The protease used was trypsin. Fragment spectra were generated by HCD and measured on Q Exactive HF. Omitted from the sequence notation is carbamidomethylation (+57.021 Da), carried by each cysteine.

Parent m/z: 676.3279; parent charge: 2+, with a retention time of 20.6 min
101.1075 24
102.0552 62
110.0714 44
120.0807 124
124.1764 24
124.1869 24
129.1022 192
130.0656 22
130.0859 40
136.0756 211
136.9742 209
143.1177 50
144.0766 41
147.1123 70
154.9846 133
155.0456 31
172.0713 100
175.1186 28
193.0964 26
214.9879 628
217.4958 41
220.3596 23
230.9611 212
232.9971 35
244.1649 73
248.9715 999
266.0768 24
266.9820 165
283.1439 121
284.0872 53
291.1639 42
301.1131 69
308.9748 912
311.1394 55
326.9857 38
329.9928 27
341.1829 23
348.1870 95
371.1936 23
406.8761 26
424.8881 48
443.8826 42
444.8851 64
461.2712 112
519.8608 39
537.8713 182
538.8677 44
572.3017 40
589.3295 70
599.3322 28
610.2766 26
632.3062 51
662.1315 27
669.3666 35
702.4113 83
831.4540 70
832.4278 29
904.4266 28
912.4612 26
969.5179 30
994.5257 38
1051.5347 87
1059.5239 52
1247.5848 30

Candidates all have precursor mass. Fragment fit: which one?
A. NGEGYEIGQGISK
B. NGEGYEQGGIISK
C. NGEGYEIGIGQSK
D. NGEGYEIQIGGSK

D. In terms of matched b and y ions, the counts are 8 for A, 7 for B, 8 for C and 11 for D.

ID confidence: 99%
Interpreted peaks: imm K at 101.1075, imm E at 102.0552, y1-18 at 129.1022, y1-17 at 130.0859, imm Y at 136.0756, a2 at 144.0766, y1 at 147.1123, b2-17 at 155.0456, b2 at 172.0713, b3-17 at 284.0872, y3 at 291.1639, b3 at 301.1131, y4 at 348.1870, y5 at 461.2712, y6-17 at 572.3017, y6 at 589.3295, y7 at 702.4113, y8 at 831.4540, y9 at 994.5257, y10 at 1051.5347